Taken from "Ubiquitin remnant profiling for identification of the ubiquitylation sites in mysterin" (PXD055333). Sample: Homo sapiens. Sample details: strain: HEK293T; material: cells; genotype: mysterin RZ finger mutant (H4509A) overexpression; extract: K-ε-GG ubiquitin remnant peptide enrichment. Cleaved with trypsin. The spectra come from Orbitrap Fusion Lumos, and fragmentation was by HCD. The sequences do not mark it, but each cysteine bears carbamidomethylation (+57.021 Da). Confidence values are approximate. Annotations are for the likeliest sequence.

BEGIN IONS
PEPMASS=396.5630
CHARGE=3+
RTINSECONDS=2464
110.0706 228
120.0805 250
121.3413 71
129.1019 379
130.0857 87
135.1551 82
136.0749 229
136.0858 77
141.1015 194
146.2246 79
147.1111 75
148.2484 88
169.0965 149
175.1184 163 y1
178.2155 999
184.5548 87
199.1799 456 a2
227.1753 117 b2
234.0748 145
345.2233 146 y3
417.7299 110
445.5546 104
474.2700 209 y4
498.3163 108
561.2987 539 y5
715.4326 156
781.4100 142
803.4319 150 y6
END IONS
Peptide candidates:
  LLASK[+114.0429]SEGIR: 99%
Modified residues: a diglycine remnant of ubiquitin on K5 | Formula: C50H90N16O17 | Calculated mass: 1186.6670 Da | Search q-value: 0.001 | Measured neutral mass: 1186.667 Da | Order not fixed by the main ion series: A3-S4, G8-I9